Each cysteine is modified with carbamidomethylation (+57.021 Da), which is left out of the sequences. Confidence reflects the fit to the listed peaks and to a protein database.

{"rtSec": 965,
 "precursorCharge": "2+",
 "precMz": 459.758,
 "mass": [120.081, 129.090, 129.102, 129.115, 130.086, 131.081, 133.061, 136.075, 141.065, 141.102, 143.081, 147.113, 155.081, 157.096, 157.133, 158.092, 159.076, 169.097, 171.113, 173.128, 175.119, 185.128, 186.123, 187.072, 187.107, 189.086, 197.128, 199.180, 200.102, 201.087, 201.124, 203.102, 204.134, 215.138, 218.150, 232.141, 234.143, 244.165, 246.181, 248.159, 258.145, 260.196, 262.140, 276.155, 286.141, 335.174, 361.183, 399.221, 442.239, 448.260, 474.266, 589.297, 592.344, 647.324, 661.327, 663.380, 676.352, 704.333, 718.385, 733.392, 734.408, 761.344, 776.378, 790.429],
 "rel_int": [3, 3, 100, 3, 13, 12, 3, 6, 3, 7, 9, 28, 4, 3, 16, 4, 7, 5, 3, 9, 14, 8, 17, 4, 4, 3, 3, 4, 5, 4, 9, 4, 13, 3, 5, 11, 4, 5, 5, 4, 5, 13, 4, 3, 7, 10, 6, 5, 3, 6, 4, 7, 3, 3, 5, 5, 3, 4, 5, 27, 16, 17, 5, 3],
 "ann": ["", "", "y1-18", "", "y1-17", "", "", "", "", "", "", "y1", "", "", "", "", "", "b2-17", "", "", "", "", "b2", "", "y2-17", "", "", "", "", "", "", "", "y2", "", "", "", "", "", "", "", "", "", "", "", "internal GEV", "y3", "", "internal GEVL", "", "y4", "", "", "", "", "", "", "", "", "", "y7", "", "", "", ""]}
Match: GKGEVLMGK
Chance of being right: 98%
Modified residues: none
Calculated mass: 917.5004 Da
Intensity explained: 43%
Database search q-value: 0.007
Precursor neutral mass: 917.501 Da

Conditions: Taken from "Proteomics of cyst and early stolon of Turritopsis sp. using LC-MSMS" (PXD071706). Protease used: trypsin. The spectra come from LTQ Orbitrap, and fragmentation was by HCD.